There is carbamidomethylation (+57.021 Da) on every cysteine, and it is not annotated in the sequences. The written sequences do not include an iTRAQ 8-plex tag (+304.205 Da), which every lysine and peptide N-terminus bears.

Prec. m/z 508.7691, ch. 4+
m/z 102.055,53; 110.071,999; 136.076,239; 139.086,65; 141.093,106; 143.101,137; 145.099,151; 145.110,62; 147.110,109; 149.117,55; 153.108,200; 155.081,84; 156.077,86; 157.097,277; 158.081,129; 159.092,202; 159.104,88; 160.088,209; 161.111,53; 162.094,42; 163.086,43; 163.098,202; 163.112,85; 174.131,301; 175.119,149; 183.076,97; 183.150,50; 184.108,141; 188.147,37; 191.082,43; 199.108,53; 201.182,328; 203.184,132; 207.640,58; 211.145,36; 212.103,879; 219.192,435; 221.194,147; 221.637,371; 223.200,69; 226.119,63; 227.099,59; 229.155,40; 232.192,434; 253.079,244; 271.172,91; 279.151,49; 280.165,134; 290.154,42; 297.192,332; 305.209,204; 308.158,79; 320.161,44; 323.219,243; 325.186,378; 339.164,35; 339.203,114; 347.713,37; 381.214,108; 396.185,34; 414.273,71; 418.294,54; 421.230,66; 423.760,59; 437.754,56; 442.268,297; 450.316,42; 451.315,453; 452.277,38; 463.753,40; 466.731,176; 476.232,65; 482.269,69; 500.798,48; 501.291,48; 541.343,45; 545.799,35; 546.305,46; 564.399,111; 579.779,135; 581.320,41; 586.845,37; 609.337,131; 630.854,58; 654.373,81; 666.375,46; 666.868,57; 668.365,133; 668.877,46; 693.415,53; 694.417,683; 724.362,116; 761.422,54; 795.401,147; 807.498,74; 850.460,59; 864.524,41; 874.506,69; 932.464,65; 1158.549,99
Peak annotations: 110.07 [imm H], 221.64 [b1²⁺], 442.27 [b1], 136.08 [imm Y], 305.21 [cleaved tag], 466.73 [y8²⁺], 175.12 [y1], 795.40 [y7], 579.78 [y10²⁺], 609.34 [y5], 724.36 [y6], 381.21 [b4²⁺], 1158.55 [y10], 271.17 [b2²⁺], 414.27 [a1], 874.51 [b5], 932.46 [y8], 437.75 [b5²⁺], 761.42 [b4], 102.06 [imm E], 541.34 [b2], 320.16 [internal-VYG]
Best hit: HVYGIPEHADSFSLR
Estimated probability: 0.99
PTMs: only the fixed ones | Chemical formula: C85[13C]7H138N25[15N]O26 | Mass error: -0.4 ppm | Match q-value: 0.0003 | Organism: Penaeus vannamei | Precursor neutral mass: 2031.047 Da | Order taken from the database: Y3-G4, P6-E7, S11-L14

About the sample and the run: Sample source (organism): Penaeus vannamei. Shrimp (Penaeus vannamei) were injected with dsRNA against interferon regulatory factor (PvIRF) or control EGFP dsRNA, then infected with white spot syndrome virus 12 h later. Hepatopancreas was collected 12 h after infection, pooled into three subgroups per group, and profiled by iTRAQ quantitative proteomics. Sample details: material: hepatopancreas; treatment: white spot syndrome virus infection; time: 12 h post infection. The protein sample was treated with trypsin for digestion. Acquired on Q Exactive HF.